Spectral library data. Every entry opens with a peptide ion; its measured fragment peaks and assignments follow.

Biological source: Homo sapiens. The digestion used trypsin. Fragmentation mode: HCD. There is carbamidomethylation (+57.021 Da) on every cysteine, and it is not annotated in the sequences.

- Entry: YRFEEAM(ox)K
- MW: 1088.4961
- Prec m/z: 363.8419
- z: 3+
|mass|relative abundance|Annotation|
|:-:|:-:|:-:|
|110.07|8||
|119.05|5||
|120.07|5||
|120.08|89|imm(F)|
|129.10|49|y1-18|
|130.09|21|y1-17|
|136.08|100|imm(Y)|
|138.06|4||
|147.11|30|y1|
|149.02|11||
|155.08|5||
|155.12|6||
|166.71|4||
|169.09|5||
|175.12|5||
|186.13|3||
|192.96|3||
|204.38|4||
|206.61|5||
|230.15|4|y2-64|
|233.13|4||
|241.47|3||
|244.17|5||
|249.12|8||
|267.98|5||
|269.47|4||
|272.17|22||
|279.05|5||
|285.15|6||
|285.83|10||
|294.15|8|y2|
|298.65|4|b4(2+)|
|301.19|23|y3-64|
|303.15|76|b2-17|
|320.17|77|b2|
|412.22|26||
|413.72|8||
|423.22|8||
|430.23|11|y4-64|
|432.23|7||
|433.22|6|internal-RFE|
|439.25|11|a3|
|458.74|28||
|462.27|5||
|463.73|19|y7(2+)|
|467.24|24|b3|
|476.22|23|y4-18|
|494.23|12|y4|
|541.26|10||
|568.30|8|a4|
|587.26|7||
|596.28|28|b4|
|725.33|6|b5|
Assignment confidence: 0.99

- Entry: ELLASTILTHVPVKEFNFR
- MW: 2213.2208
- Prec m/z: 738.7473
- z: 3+
|mass|relative abundance|Annotation|
|:-:|:-:|:-:|
|101.07|6||
|102.06|7|a1|
|104.05|9||
|110.07|12|imm(H)|
|115.09|8||
|120.08|24|imm(F)|
|129.10|9||
|136.08|18||
|157.13|9|internal-LA-28|
|159.09|12||
|175.12|8|y1|
|185.13|12|internal-LA|
|197.13|23|internal-VP|
|199.18|7||
|215.14|100|a2|
|225.12|14|b2-18|
|226.12|20||
|233.16|12||
|243.13|76|b2|
|310.21|8||
|338.21|29|b3-18|
|352.20|7|internal-LTH|
|356.22|19|b3|
|409.24|11|b4-18|
|451.27|6|internal-LTHV|
|518.78|9|y8(2+)|
|572.84|6||
|583.30|7|y4|
|616.34|8||
|622.36|8||
|636.85|8|y10(2+)|
|653.36|7||
|684.34|7||
|687.37|26|y11(2+)|
|693.40|14||
|712.33|7|y5|
|733.08|10|parent-17(3+)|
|743.91|23|y12(2+)|
|744.41|26|y12(2+)+i|
|752.43|12||
|800.46|35|y13(2+)|
|806.48|19||
|823.46|11||
|840.44|11|y6|
|850.98|19|y14(2+)|
|851.48|27|y14(2+)+i|
|868.46|6||
|885.48|7|y15-18(2+)|
|894.49|59|y15(2+)|
|894.99|71|y15(2+)+i|
|913.55|9||
|919.57|11||
|921.51|7||
|930.01|61|y16(2+)|
|930.51|82|y16(2+)+i|
|986.55|34|y17(2+)|
|987.05|50|y17(2+)+i|
|1036.55|98|y8|
|1135.62|16|y9|
|1138.65|7||
|1144.68|9||
|1272.68|14|y10|
|1373.72|8|y11|
|1374.73|8|y11+i|
Assignment confidence: 0.99

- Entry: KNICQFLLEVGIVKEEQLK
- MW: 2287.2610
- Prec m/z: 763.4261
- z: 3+
|mass|relative abundance|Annotation|
|:-:|:-:|:-:|
|102.05|15|imm(E)|
|104.05|11||
|110.07|27||
|120.08|29|imm(F)|
|129.10|78|y1-18|
|130.09|11|y1-17|
|136.08|81||
|147.11|23|y1|
|159.09|25||
|192.10|37||
|211.14|11||
|226.12|13|b2-17|
|226.16|11||
|230.08|14||
|237.12|70||
|247.11|100||
|260.20|11|y2|
|265.12|53||
|356.23|15|b3|
|360.19|37||
|440.30|13||
|511.26|18||
|517.30|13|y4|
|522.31|12|y9(2+)|
|568.35|12||
|571.84|24|y10(2+)|
|573.80|15|b9(2+)|
|582.30|19||
|635.40|13||
|639.39|34||
|644.31|14|b5|
|646.34|28|y5|
|713.34|21||
|738.46|26||
|757.75|20|parent-17(3+)|
|769.88|11||
|774.44|44|y6|
|791.38|26|b6|
|844.39|16||
|873.50|46|y7|
|904.47|36|b7|
|954.48|20||
|954.99|28||
|956.48|60||
|958.46|13||
|967.53|22||
|986.59|15|y8|
|1000.53|12|b8-17|
|1011.54|14||
|1013.02|19||
|1017.55|25|b8|
|1024.07|13||
|1043.61|66|y9|
|1068.57|24||
|1080.59|13|y18(2+)|
|1142.68|23|y10|
|1146.59|36|b9|
|1199.62|15||
|1271.72|19|y11|
|1302.69|15|b11|
|1303.68|15|b11+i|
|1330.65|19||
|1384.81|15|y12|
|1401.71|11||
Assignment confidence: 0.99

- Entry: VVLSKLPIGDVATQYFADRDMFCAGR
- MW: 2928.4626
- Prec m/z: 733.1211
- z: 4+
|mass|relative abundance|Annotation|
|:-:|:-:|:-:|
|104.05|12|imm(M)|
|110.07|7||
|120.08|14|imm(F)|
|129.10|36||
|130.06|6||
|133.13|5||
|136.08|11|imm(Y)|
|143.12|6|internal-IG-28|
|159.09|18||
|169.13|5||
|171.11|5|internal-IG|
|171.15|100|a2|
|173.13|6|internal-LS-28|
|183.15|12|internal-LP-28|
|187.14|6||
|199.14|54|b2|
|201.12|6|internal-LS|
|211.14|8|internal-LP|
|216.13|16|internal-SK|
|230.11|6|internal-TQ|
|311.20|7|internal-LSK-18|
|316.11|10||
|329.22|20|internal-LSK|
|387.15|10||
|424.29|21||
|442.30|38|internal-LSKL|
|506.73|10|y8(2+)|
|571.29|31||
|574.35|8||
|599.76|6|y10(2+)|
|640.44|9|b6|
|673.29|14|y11(2+)|
|697.32|5||
|703.33|10||
|729.47|6||
|741.31|8|y6|
|754.82|29|y12(2+)|
|764.01|7|y20(3+)|
|818.85|13|y13(2+)|
|819.35|17|y13(2+)+i|
|824.49|9||
|828.53|9||
|869.37|33|y14(2+)|
|904.89|35|y15(2+)|
|905.39|43|y15(2+)+i|
|911.12|9|y24(3+)|
|911.44|18|y24(3+)+i|
|923.56|6||
|944.48|5||
|954.43|12|y16(2+)|
|981.47|9||
|1012.44|9|y8|
|1022.63|13|b10|
|1040.45|20|y18(2+)|
|1044.52|6||
|1080.54|7||
|1097.49|9||
|1104.01|7||
|1113.03|9||
|1136.52|8|y20-18(2+)|
|1137.02|13|y20-17(2+)|
|1141.57|16||
|1145.52|91|y20(2+)|
|1202.07|10|y21(2+)|
Assignment confidence: 0.99